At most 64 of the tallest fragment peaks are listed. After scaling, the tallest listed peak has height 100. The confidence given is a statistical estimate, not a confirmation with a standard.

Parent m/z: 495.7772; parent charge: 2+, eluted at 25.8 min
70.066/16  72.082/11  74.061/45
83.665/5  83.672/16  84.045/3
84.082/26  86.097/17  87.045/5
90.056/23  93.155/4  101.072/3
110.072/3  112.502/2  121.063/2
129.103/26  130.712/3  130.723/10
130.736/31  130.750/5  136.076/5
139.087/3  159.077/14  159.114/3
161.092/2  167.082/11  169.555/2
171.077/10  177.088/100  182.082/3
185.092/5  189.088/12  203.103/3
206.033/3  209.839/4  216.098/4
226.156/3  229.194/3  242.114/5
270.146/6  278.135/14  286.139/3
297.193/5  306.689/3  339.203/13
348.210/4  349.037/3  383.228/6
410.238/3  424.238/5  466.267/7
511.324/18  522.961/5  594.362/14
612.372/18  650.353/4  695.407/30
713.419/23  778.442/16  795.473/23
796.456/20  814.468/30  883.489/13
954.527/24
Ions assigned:
* 90.056 = y1
* 177.088 = y2
* 278.135 = y3
* 226.156 = b2
* 297.193 = b3
* 511.324 = b5
* 612.372 = b6
* 306.689 = b6²⁺
* 713.419 = b7
* 814.468 = b8
* 159.077 = y2-H2O
* 594.362 = b6-H2O
* 695.407 = b7-H2O
* 348.210 = b7-H2O²⁺
* 796.456 = b8-H2O
* 883.489 = b9-H2O
* 161.092 = TS-CO internal
* 171.077 = TS-H2O internal
* 185.092 = TT-H2O internal
* 189.088 = TS internal
* 203.103 = TT internal
* 270.146 = PAT internal
* 383.228 = PATL internal
* 70.066 = Imm-P
* 74.061 = Imm-T
* 84.082 = Imm-K-NH3
* 86.097 = Imm-L/I
Assignment: KPATLTTTSA 99%
Modified residues: none; Backbone bonds with an ion: 7 of 9; From protein: BUB3-interacting and GLEBS motif-containing protein ZNF207 (ZNF207, O43670); Organism: Homo sapiens; Order taken from the database: K1-P2, T4-L5

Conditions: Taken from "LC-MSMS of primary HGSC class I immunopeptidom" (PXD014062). Sample organism: Homo sapiens. Protease digestion: not performed. These spectra were measured on Q Exactive HF.